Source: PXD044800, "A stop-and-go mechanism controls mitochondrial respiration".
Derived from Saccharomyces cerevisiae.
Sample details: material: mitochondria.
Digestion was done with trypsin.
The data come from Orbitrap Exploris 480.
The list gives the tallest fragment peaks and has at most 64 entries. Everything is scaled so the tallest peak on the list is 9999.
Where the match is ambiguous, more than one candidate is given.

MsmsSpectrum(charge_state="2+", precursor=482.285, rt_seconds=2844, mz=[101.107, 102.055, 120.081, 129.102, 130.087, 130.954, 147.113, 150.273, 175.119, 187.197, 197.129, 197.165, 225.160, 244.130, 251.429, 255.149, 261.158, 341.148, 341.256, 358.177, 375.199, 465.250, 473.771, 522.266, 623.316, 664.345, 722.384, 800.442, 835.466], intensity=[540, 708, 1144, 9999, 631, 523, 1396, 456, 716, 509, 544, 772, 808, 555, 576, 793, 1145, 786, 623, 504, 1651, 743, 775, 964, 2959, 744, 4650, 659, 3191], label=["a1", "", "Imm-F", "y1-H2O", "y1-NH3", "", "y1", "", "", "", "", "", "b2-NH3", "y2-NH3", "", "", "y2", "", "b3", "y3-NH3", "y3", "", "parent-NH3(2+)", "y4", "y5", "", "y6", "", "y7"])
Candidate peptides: {"KLVTFNNK": "99%"}
PTMs: none
Molecular formula: C44H74N12O12
Intensity explained: 79%
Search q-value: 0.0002
Organism: Saccharomyces cerevisiae
Precursor neutral mass: 962.555 Da